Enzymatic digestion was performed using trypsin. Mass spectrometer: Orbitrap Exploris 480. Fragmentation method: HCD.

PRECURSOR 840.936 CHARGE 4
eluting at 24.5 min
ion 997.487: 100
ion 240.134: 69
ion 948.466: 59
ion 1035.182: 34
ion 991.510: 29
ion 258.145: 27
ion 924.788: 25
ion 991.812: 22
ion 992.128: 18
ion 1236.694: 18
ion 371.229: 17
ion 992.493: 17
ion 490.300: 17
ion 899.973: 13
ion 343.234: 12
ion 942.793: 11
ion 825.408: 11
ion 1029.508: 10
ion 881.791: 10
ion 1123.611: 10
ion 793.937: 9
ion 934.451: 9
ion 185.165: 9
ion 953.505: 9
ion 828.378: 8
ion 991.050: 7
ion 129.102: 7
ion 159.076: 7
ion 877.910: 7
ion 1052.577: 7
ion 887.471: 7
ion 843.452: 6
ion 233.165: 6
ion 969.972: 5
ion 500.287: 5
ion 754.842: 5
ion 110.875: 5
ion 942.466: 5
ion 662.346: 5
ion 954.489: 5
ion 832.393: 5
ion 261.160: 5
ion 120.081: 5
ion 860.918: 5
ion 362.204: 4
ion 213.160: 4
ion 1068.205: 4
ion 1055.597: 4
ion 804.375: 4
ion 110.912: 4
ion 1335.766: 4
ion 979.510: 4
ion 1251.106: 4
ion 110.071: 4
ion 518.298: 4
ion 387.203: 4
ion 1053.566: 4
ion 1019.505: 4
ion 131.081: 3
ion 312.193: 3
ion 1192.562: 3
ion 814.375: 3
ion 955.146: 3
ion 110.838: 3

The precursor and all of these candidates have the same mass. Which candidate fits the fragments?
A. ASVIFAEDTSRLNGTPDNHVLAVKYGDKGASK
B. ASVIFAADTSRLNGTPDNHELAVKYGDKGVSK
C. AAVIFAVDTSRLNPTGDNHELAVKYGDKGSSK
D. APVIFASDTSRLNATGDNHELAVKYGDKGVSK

The answer is A, ASVIFAEDTSRLNGTPDNHVLAVKYGDKGASK.

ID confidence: very strong
Peak annotations:
110.071,imm. H
120.081,imm. F
129.102,y1-H2O+
131.081,a2+
159.076,b2+
185.165,int. VI-CO
213.160,int. VI
233.165,int. IF-CO
240.134,b3-H2O+
258.145,b3+
261.160,int. IF
343.234,a4+
362.204,y4+
371.229,b4+
490.300,y5+
500.287,b5-H2O+
518.298,b5+
662.346,y7+
793.937,y15++
825.408,y8+
843.452,y24+++
881.791,y25+++
899.973,y17++
924.788,y26+++
934.451,b9+
948.466,y27+++
953.505,y9+
997.487,y28+++
1019.505,b29+++
1035.182,y29+++
1052.577,y10+
1068.205,y30+++
1123.611,y11+
1236.694,y12+
1335.766,y13+